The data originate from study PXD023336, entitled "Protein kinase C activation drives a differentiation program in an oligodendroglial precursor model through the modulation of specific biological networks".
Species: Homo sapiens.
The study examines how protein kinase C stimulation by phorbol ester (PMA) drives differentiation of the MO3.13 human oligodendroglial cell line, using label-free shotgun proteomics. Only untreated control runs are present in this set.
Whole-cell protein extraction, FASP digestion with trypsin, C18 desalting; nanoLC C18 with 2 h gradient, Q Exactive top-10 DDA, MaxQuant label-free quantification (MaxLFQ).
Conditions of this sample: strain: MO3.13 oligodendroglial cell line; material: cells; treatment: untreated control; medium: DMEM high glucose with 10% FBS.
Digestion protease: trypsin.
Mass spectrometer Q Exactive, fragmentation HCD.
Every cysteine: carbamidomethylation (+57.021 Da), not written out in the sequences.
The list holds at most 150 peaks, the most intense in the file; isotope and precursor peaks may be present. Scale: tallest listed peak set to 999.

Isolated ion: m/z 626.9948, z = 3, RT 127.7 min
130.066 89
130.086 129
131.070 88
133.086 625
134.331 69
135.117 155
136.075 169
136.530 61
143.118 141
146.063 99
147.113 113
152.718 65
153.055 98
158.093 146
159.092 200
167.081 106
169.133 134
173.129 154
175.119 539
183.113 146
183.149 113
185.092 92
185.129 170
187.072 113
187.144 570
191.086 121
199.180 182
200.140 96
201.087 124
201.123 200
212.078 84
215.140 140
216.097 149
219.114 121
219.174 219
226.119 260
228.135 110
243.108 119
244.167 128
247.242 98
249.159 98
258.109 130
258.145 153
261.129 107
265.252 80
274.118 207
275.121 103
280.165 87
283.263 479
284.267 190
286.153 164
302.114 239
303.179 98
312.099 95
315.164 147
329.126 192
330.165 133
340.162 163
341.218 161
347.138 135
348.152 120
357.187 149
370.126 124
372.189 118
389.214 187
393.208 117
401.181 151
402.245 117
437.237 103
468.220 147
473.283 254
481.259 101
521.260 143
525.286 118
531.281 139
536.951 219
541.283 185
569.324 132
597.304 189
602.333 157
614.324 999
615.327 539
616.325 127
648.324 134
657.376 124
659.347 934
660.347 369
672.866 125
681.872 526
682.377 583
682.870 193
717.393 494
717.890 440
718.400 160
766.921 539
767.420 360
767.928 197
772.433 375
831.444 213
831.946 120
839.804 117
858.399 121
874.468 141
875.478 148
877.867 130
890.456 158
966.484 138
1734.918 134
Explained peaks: no assignments
Sequence: not identified
Measured neutral mass: 1877.963 Da